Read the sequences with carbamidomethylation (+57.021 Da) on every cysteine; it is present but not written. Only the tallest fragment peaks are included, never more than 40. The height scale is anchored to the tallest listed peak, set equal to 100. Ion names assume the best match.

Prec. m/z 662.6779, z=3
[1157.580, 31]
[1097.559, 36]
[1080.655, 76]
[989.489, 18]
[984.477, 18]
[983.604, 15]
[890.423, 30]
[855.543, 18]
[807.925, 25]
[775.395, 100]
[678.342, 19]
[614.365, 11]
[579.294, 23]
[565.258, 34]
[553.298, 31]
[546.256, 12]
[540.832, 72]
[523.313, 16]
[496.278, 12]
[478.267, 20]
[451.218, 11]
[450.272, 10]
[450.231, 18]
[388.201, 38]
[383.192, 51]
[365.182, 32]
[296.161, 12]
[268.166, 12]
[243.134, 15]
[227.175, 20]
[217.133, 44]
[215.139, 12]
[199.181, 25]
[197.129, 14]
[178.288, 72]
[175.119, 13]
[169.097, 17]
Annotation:
  175.119 y(1)
  450.231 y(4)
  565.258 y(5)
  678.342 y(6)
  775.395 y(7)
  388.201 y(7)^2
  890.423 y(8)
  989.489 y(9)
  1157.580 y(11)
  579.294 y(11)^2
  296.161 b(3)
  383.192 b(4)
  496.278 b(5)
  553.298 b(6)
  365.182 b(4)-18
  478.267 b(5)-18
  197.129 a(2)
  268.166 a(3)
  169.097 int PA
Sequence: (pyro)-QIASLGIYPAVDPLDSTSR (confidence 0.99)
Modified residues: cyclisation to pyroglutamate on the N-terminus | Calculated mass: 1985.0106 Da | Error: +0.7 ppm | Bonds covered: 12 of 18 | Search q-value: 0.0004 | Protein: ATP synthase subunit beta (atpD, P0ABB6) | Organism: Escherichia coli | Neutral mass: 1985.012 Da | Order taken from the database: Q1-A3, I7-Y8, P9-A10, S16-S18

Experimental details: Sample origin: Escherichia coli. Experimental condition: run type: fraction series; strain: K12; material: affinity pull-down eluate from cell lysate; genotype: SPA-tagged yacL; treatment: anti-FLAG pull-down, bait YacL; extract: sulfo-SDA crosslinked tryptic peptides, peptide size exclusion fraction; fraction: SEC fraction 09. The protein sample was treated with trypsin for digestion. Tandem mass spectra were obtained on Orbitrap Fusion Lumos.